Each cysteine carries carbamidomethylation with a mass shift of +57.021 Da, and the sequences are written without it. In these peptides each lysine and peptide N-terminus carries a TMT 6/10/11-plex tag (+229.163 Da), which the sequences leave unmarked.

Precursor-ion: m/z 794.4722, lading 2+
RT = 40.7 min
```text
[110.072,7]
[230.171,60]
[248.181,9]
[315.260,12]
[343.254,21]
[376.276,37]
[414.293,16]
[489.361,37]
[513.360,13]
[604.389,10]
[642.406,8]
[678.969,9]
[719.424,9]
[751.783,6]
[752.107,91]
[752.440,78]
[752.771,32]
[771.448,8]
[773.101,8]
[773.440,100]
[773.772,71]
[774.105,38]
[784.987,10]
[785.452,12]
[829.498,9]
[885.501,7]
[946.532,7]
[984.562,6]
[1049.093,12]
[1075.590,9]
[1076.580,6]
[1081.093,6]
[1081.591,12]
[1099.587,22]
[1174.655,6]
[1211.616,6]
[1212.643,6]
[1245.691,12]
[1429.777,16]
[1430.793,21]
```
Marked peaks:
376.276,y1
489.361,y2
604.389,y3
1075.590,y7
1174.655,y8
1245.691,y9
343.254,b1
414.293,b2
513.360,b3
642.406,b4
771.448,b5
885.501,b6
984.562,b7
1099.587,b8
315.260,a1
230.171,tag ion
Peptide call: IAVEENVDLK
Confidence: 99%
Not ruled out: nothing close
Mods: only the fixed ones
Formula: C65[13C]8H124N14[15N]2O22
Calculated monoisotopic mass: 1586.9285 Da
Mass error: +0.8 ppm
Bond coverage: 9 of 9
Species: Rattus norvegicus
Specificity: one end was not made by the enzyme
Order not shown by the fragments: none

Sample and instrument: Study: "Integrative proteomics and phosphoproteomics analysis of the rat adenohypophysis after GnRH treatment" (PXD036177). Species of origin: Rattus norvegicus. Sample conditions: material: adenohypophysis; multiplexed conditions: negative control and GnRH (gonadorelin) treated. The proteins underwent trypsin digestion. Fragmentation: HCD; instrument: Q Exactive HF.